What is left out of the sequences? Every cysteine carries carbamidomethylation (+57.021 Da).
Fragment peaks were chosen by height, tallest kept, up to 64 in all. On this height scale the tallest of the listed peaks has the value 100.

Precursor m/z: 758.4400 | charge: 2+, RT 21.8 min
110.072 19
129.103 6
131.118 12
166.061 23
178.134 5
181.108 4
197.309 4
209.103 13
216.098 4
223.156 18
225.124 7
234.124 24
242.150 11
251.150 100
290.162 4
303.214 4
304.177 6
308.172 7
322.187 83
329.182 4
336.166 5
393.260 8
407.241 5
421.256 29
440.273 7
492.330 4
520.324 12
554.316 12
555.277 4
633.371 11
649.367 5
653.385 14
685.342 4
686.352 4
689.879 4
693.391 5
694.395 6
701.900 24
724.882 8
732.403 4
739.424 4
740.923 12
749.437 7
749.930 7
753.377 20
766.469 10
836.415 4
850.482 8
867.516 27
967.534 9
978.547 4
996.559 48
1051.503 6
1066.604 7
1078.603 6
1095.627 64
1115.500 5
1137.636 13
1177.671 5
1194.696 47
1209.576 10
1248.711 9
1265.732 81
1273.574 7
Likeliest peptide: LHAVVETLVNHRK
Probability: 99%
Modified residues: none; Elemental formula: C67H114N22O18; Mass error: -1.8 ppm; Matched intensity: 76%; Source protein: Sorting nexin-1 (SNX1, Q13596); Order not shown by the fragments: R12-K13
Peak assignments: 251.150: b2; 322.187: b3; 1265.732: y11; 1095.627: y9; 996.559: y8; 1194.696: y10; 421.256: b4; 867.516: y7; 701.900: y12^2; 110.072: imm. H; 223.156: a2; 653.385: y5; 209.103: int. HA; 520.324: b5; 554.316: y4; 633.371: y11^2; 766.469: y6; 1248.711: y11-17; 850.482: y7-17; 393.260: a4; 749.930: precursor-17^2; 308.172: int. HAV; 440.273: y3; 749.437: precursor-18^2; 304.177: b3-18; 129.103: y1-18; 1078.603: y9-17; 1177.671: y10-17; 693.391: y12-17^2; 407.241: int. HAVV; 649.367: b6; 978.547: y8-18; 732.403: b7-18; 492.330: a5; 181.108: int. HA-28; 303.214: y2

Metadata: Biological source: Homo sapiens. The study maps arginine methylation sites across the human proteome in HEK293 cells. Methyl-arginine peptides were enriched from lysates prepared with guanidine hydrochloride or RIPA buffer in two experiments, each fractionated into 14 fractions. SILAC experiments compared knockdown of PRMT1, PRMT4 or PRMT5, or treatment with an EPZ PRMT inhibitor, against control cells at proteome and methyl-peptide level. Sample conditions: strain: HEK293; material: cells; extract: total proteome; method: SILAC labelling; fraction: 12. Enzymatic digestion was performed using trypsin. The peptide ions were fragmented by HCD.